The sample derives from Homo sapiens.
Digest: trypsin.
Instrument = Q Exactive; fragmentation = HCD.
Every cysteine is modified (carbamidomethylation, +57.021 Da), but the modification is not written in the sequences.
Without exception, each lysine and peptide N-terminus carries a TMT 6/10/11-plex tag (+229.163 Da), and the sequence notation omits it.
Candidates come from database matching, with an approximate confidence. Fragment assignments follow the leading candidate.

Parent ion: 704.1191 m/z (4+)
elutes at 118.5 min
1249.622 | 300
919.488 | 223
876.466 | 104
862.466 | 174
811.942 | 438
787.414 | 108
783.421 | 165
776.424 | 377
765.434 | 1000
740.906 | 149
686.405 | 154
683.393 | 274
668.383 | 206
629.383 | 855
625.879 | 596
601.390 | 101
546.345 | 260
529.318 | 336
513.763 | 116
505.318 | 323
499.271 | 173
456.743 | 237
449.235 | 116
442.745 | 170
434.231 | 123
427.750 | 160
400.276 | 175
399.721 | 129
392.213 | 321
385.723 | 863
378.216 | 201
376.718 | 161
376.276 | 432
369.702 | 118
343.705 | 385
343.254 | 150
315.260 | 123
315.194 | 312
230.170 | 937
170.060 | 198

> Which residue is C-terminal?
K, that is, lysine.

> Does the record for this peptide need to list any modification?
Yes, namely oxidation on M4.

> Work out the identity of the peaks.
230.17,tag ion
315.26,a1
343.25,b1
376.28,y1
400.28,b2
505.32,y2
529.32,b3
625.88,y6++
668.38,y3
683.39,y7++
740.91,y8++
765.43,y4
776.42,y9++
811.94,y10++
862.47,y11++
876.47,y5-NH3
919.49,y12++

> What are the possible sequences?
#1 LGEM(ox)WNNTAADDKQPYEK, probability 0.90

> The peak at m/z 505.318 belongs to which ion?
m/z: 505.318 | Ion: y2 | Description: the last 2 residues (EK), charge 1+

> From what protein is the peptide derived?
High mobility group protein B1 (HMGB1, P09429), residues 129 to 146.

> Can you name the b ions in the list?
b1, b2 and b3.